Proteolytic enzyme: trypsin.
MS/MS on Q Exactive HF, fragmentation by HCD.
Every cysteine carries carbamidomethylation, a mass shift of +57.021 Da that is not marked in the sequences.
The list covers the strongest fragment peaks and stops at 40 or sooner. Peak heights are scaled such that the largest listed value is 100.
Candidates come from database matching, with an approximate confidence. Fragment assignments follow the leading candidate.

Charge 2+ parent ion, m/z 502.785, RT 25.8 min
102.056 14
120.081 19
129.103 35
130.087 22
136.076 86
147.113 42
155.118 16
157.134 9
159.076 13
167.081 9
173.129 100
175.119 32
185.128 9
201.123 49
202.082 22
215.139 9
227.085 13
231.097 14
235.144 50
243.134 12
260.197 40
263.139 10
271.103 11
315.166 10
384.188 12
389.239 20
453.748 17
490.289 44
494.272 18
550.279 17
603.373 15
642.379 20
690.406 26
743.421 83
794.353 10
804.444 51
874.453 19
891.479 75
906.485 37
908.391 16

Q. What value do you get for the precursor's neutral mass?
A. 1003.555 Da, found by subtracting 1.00728 from the m/z and multiplying the difference by 2.

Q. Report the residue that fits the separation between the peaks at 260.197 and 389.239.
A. It works out to 129.042, which fits glutamate (E) (residue mass 129.043).

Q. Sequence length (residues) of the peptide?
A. 9 amino acid residues.

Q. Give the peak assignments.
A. immonium E (102.056); y1-18 (129.103); y1-17 (130.087); y1 (147.113); a2 (173.129); b2 (201.123); internal-SN (202.082); internal-IT (215.139); internal-TE (231.097); internal-EL (243.134); y2 (260.197); b3 (315.166); b4-18 (384.188); y3 (389.239); y4 (490.289); parent-17^2+ (494.272); y5 (603.373); y6 (690.406); y7 (804.444); y8-17 (874.453); y8 (891.479)

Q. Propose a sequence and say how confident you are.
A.
1) LSNSITELK [0.99]

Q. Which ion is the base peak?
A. m/z 173.129 corresponds to a2, i.e. the first 2 residues (LS), charge 1+, minus CO.

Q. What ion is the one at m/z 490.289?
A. m/z 490.289 is y4: the last 4 residues (TELK), charge 1+.